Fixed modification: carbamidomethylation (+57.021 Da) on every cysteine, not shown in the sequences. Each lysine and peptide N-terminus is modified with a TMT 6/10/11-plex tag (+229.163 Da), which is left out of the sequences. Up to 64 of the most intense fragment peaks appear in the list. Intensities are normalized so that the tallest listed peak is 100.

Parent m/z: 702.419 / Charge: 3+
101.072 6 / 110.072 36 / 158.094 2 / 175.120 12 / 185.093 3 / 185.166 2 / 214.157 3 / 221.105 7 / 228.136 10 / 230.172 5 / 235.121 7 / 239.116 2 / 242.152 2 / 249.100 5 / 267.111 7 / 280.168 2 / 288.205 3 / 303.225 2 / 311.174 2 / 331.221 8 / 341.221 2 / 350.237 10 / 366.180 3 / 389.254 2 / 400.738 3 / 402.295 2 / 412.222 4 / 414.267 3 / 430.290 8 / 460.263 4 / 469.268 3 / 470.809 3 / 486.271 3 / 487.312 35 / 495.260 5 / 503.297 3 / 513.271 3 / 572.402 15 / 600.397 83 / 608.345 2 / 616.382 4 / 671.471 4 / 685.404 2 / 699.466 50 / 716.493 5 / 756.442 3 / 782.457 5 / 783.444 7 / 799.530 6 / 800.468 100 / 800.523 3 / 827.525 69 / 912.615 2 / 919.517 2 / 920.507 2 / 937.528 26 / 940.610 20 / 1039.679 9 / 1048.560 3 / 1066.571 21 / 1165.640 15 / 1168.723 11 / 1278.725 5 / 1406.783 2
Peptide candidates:
  TVGIVQIVEHPSLNTIR (99%)
Modifications: only the fixed ones | Theoretical neutral mass: 2104.2207 Da | Bond coverage: 15 of 16 | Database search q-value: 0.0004
Peak assignments:
101.072 6 (immonium Q) / 110.072 36 (immonium H) / 158.094 2 (y1-17) / 175.120 12 (y1) / 185.093 3 (internal PS) / 185.166 2 (none) / 214.157 3 (internal QI-28) / 221.105 7 (none) / 228.136 10 (internal VQ) / 230.172 5 (tag ion) / 235.121 7 (internal HP) / 239.116 2 (internal EH-28) / 242.152 2 (internal QI) / 249.100 5 (internal EH-18) / 267.111 7 (internal EH) / 280.168 2 (none) / 288.205 3 (y2) / 303.225 2 (a1) / 311.174 2 (none) / 331.221 8 (b1) / 341.221 2 (internal IVQ) / 350.237 10 (none) / 366.180 3 (internal VEH) / 389.254 2 (y3) / 400.738 3 (y7^2) / 402.295 2 (a2) / 412.222 4 (internal PSLN) / 414.267 3 (none) / 430.290 8 (b2) / 460.263 4 (y8-18^2) / 469.268 3 (y8^2) / 470.809 3 (none) / 486.271 3 (y4-17) / 487.312 35 (b3) / 495.260 5 (none) / 503.297 3 (y4) / 513.271 3 (internal PSLNT) / 572.402 15 (a4) / 600.397 83 (b4) / 608.345 2 (none) / 616.382 4 (y5) / 671.471 4 (a5) / 685.404 2 (y6-18) / 699.466 50 (b5) / 716.493 5 (none) / 756.442 3 (none) / 782.457 5 (y7-18) / 783.444 7 (y7-17) / 799.530 6 (a6) / 800.468 100 (y7) / 800.523 3 (none) / 827.525 69 (b6) / 912.615 2 (a7) / 919.517 2 (y8-18) / 920.507 2 (y8-17) / 937.528 26 (y8) / 940.610 20 (b7) / 1039.679 9 (b8) / 1048.560 3 (y9-18) / 1066.571 21 (y9) / 1165.640 15 (y10) / 1168.723 11 (b9) / 1278.725 5 (y11) / 1406.783 2 (y12)

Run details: Sample: Desulfitobacterium hafniense DCB-2. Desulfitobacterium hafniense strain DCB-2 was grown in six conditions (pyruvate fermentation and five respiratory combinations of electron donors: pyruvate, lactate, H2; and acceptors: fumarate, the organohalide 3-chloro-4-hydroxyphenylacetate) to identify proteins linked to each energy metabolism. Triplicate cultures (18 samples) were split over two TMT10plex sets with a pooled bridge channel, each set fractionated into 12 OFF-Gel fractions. Sample conditions: strain: DCB-2; material: cells; extract: OFF-Gel peptide fraction; fraction: 09. Protease used: trypsin. Mass spectrometer Orbitrap Fusion Lumos, fragmentation HCD.